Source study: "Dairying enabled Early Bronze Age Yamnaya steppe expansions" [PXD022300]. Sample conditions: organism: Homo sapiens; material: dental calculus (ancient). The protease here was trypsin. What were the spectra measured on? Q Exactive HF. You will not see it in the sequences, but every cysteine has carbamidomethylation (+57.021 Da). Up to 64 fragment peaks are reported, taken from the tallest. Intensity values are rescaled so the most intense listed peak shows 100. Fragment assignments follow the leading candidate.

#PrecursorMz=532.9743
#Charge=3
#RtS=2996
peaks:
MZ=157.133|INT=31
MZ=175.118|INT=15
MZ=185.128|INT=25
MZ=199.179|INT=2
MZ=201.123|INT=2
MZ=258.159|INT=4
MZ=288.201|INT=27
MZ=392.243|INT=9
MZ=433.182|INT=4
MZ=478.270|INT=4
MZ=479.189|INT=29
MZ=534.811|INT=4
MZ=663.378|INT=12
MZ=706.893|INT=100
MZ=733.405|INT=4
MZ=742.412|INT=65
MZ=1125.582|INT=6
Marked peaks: y1 = 175.118 | y2 = 288.201 | y6 2+ = 392.243 | y8 2+ = 478.270 | y9 2+ = 534.811 | y12 2+ = 663.378 | y13 2+ = 706.893 | y14 2+ = 742.412 | b2 = 185.128 | y14-H2O 2+ = 733.405 | a2 = 157.133 | internal SL = 201.123
What it could be:
  IASGSLLGDRPIELR: 99%
Modified residues: none
Elemental formula: C69H121N21O22
Theoretical neutral mass: 1595.8995 Da
Explained intensity: 87%
Bond coverage: 8 of 14
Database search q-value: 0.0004
Measured neutral mass: 1595.901 Da
Residues the ladder does not order: G4-L6, G8-D9, R10-E13